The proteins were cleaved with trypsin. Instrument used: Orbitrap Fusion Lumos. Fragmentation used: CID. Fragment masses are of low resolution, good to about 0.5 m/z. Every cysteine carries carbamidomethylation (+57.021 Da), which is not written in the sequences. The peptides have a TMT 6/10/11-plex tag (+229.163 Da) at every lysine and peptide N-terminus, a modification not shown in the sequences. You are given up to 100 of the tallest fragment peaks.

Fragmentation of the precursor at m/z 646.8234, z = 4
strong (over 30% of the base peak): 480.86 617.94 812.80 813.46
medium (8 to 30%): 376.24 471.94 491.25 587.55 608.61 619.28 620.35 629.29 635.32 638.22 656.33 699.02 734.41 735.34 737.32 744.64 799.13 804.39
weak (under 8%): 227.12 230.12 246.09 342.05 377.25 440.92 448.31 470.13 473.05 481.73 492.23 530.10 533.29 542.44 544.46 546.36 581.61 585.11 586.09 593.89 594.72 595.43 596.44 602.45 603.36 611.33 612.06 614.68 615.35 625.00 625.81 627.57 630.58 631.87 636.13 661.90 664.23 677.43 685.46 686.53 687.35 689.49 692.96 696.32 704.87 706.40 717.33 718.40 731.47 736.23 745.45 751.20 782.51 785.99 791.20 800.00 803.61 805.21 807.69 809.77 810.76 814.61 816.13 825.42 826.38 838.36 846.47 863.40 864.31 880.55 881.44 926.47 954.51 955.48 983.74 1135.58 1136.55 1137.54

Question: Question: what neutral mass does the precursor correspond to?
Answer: Neutral mass = 4 × (m/z − 1.00728) = 2583.264 Da.

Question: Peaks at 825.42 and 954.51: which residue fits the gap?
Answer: It works out to 129.09, which fits glutamate (E) (residue mass 129.04).

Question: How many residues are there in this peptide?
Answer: A total of 17 residues.

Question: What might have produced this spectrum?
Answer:
* AFFTEEYVRDHPEDQDK - 99%

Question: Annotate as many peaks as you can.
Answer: 480.86 is y6^2, 812.80 is b11^2, 617.94 is b13^3, 734.41 is y4 or y10^2, 744.64 is b10^2, 656.33 is b14^3, 619.28 is y3, 737.32 is b16^3, 491.25 is y2, 376.24 is y1, 699.02 is b15^3, 608.61 is b8^2, 587.55 is y12^3, 804.39 is b11-NH3^2 or b11-H2O^2, 620.35 is y3 13C, 825.42 is b5, 954.51 is b6, 595.43 is b3, 696.32 is b4, 826.38 is b5 13C, 377.25 is y1 13C, 863.40 is y5, 880.55 is y12^2, 492.23 is y2 13C, 717.33 is y4-NH3, 596.44 is b3 13C, 864.31 is y5 13C